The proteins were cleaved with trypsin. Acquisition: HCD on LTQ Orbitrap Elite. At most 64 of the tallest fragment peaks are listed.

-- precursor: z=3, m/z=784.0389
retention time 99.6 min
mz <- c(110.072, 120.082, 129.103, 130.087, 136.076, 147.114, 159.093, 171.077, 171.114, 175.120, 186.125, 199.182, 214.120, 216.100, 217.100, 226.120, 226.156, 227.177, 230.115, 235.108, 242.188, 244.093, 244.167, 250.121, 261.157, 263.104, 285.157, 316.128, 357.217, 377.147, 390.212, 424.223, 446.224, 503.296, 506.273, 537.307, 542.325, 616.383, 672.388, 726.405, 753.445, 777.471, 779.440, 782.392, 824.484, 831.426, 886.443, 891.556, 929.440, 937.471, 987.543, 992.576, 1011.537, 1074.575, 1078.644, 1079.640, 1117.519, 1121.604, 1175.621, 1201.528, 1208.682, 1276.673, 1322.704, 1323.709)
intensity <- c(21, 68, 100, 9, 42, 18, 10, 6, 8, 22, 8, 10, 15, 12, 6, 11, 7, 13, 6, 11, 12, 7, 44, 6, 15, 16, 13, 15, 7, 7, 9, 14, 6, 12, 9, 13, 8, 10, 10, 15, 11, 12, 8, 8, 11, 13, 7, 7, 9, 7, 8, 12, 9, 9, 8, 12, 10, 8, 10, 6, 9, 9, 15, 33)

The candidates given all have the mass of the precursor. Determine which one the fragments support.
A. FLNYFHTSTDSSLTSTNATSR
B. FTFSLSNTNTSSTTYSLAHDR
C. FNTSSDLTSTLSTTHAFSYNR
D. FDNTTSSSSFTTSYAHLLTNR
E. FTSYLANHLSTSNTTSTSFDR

D.

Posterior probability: 99%
Explained peaks: imm H at 110.072; imm F at 120.082; imm Y at 136.076; y1 at 175.120; a2 at 235.108; b2 at 263.104; b3 at 377.147; y3 at 390.212; y4 at 503.296; y5 at 616.383; y6 at 753.445; y7 at 824.484; y16 2+ at 886.443; y8 at 987.543; y9 at 1074.575; y10 at 1175.621; y11 at 1276.673